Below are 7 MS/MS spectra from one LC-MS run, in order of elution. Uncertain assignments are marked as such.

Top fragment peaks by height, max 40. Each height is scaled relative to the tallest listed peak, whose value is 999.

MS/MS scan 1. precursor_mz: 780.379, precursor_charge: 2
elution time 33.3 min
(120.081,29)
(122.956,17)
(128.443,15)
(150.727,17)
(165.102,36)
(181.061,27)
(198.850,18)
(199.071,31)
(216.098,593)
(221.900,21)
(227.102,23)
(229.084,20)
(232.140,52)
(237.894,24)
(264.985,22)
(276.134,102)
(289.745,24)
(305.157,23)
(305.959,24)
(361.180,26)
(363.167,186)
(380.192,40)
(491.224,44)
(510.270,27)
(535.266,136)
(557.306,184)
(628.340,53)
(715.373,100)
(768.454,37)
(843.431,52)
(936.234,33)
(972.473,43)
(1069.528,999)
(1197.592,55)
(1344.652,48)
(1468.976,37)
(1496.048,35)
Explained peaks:
- 232.140: y2
- 361.180: y3
- 557.306: y5
- 628.340: y6
- 715.373: y7
- 843.431: y8
- 972.473: y9
- 1069.528: y10
- 535.266: y10++
- 1197.592: y11
- 1344.652: y12
- 216.098: b2
- 363.167: b3
- 491.224: b4
- 199.071: b2-NH3
- 227.102: internal-PE
- 276.134: internal-QF
- 120.081: immonium F
Peptide matches:
1. SQFQPEQSAPVEGR: confident
Bond coverage: 10 of 13; Source protein: Protein ApaG (apaG, A0A2K8UFI5); Location: 16-29; Neutral mass: 1558.743 Da

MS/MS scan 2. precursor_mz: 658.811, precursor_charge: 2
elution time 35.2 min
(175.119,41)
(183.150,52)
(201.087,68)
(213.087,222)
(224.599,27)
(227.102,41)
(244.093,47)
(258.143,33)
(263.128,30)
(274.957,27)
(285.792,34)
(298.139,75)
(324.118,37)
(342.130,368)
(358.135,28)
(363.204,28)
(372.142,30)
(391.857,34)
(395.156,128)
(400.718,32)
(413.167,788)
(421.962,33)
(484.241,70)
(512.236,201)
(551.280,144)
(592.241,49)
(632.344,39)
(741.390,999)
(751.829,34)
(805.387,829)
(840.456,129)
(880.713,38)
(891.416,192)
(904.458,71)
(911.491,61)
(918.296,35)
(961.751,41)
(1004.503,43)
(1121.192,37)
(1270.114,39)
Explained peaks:
- 175.119: y1
- 805.387: y7
- 904.458: y8
- 213.087: b2
- 342.130: b3
- 413.167: b4
- 512.236: b5
- 592.241: y5-NH3
- 741.390: y7-CH4SO
- 840.456: y8-CH4SO
- 911.491: y9-CH4SO
- 324.118: b3-H2O
- 395.156: b4-H2O
- 484.241: a5
- 201.087: internal-EA
- 227.102: internal-PE
- 298.139: internal-PEA
Peptide matches:
1. DPEAVPVSEAM(ox)R: probable
Bond coverage: 5 of 11; Source protein: CBS domain-containing protein (THSYN_20370, A0A2K8UC31); Location: 78-89; Neutral mass: 1315.607 Da

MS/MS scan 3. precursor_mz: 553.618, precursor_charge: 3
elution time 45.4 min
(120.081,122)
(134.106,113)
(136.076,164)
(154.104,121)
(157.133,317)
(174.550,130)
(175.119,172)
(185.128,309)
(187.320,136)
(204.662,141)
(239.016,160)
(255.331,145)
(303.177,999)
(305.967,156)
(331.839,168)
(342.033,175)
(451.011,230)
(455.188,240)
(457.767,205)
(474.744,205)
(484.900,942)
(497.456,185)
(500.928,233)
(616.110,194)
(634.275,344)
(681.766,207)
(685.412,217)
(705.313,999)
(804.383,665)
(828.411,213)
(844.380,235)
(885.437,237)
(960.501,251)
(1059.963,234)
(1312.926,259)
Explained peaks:
- 175.119: y1
- 303.177: y2
- 634.275: y5
- 705.313: y6
- 804.383: y7
- 185.128: b2
- 885.437: y8-H2O
- 157.133: a2
Peptide matches:
1. ALASGAGEVVVATDDQR: probable
Bond coverage: 6 of 16; Source protein: 3-deoxy-manno-octulosonate cytidylyltransferase (kdsB, A0A2K8UH56); Location: 37-53; Neutral mass: 1657.832 Da

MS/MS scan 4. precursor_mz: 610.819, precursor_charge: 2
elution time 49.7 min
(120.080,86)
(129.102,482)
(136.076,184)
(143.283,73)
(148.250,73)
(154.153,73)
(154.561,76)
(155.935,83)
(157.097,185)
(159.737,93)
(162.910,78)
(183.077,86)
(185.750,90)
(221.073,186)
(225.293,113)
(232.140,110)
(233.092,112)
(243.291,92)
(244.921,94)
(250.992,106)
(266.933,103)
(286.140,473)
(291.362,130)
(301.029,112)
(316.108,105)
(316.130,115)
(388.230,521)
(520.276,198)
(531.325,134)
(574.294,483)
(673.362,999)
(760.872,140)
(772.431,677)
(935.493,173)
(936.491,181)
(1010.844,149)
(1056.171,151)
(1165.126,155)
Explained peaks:
- 232.140: y2
- 388.230: y4
- 574.294: y6
- 673.362: y7
- 772.431: y8
- 935.493: y9
- 157.097: b2
- 286.140: b3
- 129.102: a2
- 136.076: immonium Y
- 936.491: y9 iso1
Peptide matches:
1. GVEYVVADVGGR: confident
Bond coverage: 7 of 11; Source protein: Acriflavin resistance protein (THSYN_13850, A0A2K8U8Q5); Location: 874-885; Neutral mass: 1219.623 Da

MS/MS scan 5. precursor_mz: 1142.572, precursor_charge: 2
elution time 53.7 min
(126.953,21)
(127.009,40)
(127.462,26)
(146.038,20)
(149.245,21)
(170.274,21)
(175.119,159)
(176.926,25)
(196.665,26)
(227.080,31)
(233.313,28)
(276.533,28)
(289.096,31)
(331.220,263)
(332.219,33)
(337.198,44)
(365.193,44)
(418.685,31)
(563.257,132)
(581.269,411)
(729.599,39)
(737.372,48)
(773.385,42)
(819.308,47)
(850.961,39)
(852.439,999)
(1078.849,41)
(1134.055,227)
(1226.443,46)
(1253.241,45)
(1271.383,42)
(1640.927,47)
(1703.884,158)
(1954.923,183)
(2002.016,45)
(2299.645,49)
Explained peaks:
- 175.119: y1
- 331.220: y2
- 1703.884: y15
- 852.439: y15++
- 365.193: b4
- 581.269: b6
- 563.257: b6-H2O
- 337.198: a4
- 1134.055: p-NH3++
Peptide matches:
1. VAGHTDPIGSEEFNLALSDRR: possible
Neutral mass: 2283.129 Da

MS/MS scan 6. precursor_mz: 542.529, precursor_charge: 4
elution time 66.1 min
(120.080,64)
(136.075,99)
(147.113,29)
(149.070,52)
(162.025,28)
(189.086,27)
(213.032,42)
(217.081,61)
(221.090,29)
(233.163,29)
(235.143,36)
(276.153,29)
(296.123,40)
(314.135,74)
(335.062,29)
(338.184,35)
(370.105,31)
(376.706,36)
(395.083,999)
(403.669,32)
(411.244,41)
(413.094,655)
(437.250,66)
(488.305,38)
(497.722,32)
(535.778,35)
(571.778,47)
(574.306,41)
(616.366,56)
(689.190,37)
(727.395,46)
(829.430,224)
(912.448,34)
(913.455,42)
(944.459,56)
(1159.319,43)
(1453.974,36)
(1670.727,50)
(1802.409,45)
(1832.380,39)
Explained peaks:
- 411.244: y3
- 574.306: y4
- 829.430: y7
- 944.459: y8
- 571.778: y10++
- 338.184: b3
- 437.250: b4
- 912.448: b8
- 296.123: internal-PTD-H2O
- 314.135: internal-PTD
- 120.080: immonium F
- 136.075: immonium Y
Peptide matches:
1. ISHVVNFDIPTDPSAYVHR: probable
Bond coverage: 8 of 18; Source protein: ATP-dependent RNA helicase DeaD (deaD, A0A2K8UFI2); Location: 423-441; Neutral mass: 2166.087 Da

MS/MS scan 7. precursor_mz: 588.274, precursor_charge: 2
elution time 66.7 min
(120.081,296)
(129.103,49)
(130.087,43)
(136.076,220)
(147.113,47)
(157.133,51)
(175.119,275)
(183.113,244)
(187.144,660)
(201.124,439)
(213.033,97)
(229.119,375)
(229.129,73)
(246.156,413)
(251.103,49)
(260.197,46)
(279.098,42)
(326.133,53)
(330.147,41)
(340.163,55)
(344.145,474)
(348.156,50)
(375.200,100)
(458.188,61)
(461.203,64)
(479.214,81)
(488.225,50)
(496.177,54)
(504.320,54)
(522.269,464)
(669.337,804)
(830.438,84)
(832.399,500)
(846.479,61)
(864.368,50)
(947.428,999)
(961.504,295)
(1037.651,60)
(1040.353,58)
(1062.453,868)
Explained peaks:
- 175.119: y1
- 246.156: y2
- 375.200: y3
- 522.269: y4
- 669.337: y5
- 832.399: y6
- 947.428: y7
- 1062.453: y8
- 229.119: b2
- 344.145: b3
- 229.129: y2-NH3
- 326.133: b3-H2O
- 201.124: a2
- 251.103: internal-DY-CO
- 279.098: internal-DY
- 330.147: internal-FEA-H2O
- 348.156: internal-FEA
- 120.081: immonium F
- 136.076: immonium Y
Peptide matches:
1. IDDYFFEAR: confident
Bond coverage: 8 of 8; Neutral mass: 1174.533 Da

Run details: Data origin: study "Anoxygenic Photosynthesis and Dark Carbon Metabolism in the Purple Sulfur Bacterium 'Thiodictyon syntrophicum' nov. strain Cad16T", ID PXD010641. This one is from Candidatus Thiodictyon syntrophicum str. Cad16. The sample: strain: Cad16T; genome: GCA_002813775.1; material: cells from in situ dialysis bag culture; medium: autotrophic Pfennig's medium II; setting: Lake Cadagno chemocline, in situ. Proteins were subjected to digestion with trypsin. Mass spectrometer: Q Exactive. Fragmentation method: HCD.